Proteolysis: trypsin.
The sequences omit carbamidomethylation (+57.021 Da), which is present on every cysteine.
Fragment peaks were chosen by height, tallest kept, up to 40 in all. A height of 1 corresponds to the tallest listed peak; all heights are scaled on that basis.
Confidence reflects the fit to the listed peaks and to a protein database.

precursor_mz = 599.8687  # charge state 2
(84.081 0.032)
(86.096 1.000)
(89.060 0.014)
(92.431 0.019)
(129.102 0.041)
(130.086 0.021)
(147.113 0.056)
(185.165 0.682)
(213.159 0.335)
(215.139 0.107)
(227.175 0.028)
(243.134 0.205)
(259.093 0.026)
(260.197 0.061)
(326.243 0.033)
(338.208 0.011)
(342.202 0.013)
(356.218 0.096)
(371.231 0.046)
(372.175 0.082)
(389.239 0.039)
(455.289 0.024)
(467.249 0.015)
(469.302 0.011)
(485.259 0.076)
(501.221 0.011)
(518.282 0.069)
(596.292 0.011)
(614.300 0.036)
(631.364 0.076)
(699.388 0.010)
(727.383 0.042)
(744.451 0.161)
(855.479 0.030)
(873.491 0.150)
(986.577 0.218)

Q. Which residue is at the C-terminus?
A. K (lysine).

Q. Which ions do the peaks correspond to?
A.
| m/z | ion |
|---|---|
| 147.11 | y1 +K |
| 260.20 | y2 +I |
| 389.24 | y3 +E |
| 518.28 | y4 +E |
| 631.36 | y5 +L |
| 744.45 | y6 +L |
| 873.49 | y7 +E |
| 986.58 | y8 +I |
| 213.16 | b2 +LV |
| 326.24 | b3 +I |
| 455.29 | b4 +E |
| 129.10 | y1-H2O |
| 130.09 | y1-NH3 |
| 371.23 | y3-H2O |
| 855.48 | y7-H2O |
| 185.17 | a2 |
| 215.14 | internal IE-CO |
| 227.18 | internal LL |
| 243.13 | internal IE |
| 259.09 | internal EE |
| 338.21 | internal IEL-H2O |
| 342.20 | internal VIE |
| 356.22 | internal IEL |
| 372.18 | internal LEE |
| 469.30 | internal IELL |
| 485.26 | internal ELLE |
| 84.08 | imm. K-NH3 |
| 86.10 | imm. L/I |

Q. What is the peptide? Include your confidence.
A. LVIELLEEIK [almost certain, 99%]

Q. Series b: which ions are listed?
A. b2, b3 and b4.

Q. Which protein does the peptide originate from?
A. DNA transformation competence protein ComH (comH, A0A238GX06, Helicobacter pylori), residues 20 to 29; it is shared, with other genes numbering 36.

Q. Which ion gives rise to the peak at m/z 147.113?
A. The identity of the m/z 147.113 peak is y1: the last residue (K), charge 1+.

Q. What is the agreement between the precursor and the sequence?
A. The deviation from the calculated m/z of 599.8683 is +0.7 ppm.